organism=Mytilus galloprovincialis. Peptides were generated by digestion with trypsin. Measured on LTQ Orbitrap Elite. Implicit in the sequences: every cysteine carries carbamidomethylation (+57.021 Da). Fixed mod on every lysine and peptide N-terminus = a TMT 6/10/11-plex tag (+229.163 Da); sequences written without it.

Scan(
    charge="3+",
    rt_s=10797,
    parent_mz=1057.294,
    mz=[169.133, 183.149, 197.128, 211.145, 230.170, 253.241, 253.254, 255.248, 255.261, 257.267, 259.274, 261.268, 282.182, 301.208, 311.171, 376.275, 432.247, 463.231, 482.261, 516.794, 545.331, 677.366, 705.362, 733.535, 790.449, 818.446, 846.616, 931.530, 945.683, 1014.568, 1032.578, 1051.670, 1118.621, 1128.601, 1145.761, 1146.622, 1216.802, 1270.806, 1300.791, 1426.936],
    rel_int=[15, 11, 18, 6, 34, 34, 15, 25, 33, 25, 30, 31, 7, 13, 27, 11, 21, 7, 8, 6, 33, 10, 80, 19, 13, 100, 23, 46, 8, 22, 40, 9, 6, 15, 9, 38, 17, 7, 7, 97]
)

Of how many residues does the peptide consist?
Number of residues: 23.

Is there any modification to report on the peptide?
No modification to report.

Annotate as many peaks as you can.
ion	m/z
y1 +K	376.28
y2 +K	733.54
y3 +L	846.62
y4 +V	945.68
y6 +AE	1145.76
y7 +A	1216.80
y9 +PI	1426.94
b1 +A	301.21
b2 +M	432.25
b3 +I	545.33
b4 +C	705.36
b5 +I	818.45
b6 +I	931.53
b7 +T	1032.58
b8 +N	1146.62
b7-H2O	1014.57
b8-H2O	1128.60
a4	677.37
a5	790.45
a8	1118.62
int PV-CO	169.13
int PI-CO	183.15
int PV	197.13
int PI	211.15
int PIA	282.18
int NPV	311.17
int PIAAE	482.26
tag ion	230.17

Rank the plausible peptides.
* AMICIITNPVNSTVPIAAEVLKK	99%

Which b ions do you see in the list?
b1, b2, b3, b4, b5, b6, b7 and b8.

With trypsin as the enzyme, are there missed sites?
1 (after K22).

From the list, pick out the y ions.
y1, y2, y3, y4, y6, y7 and y9.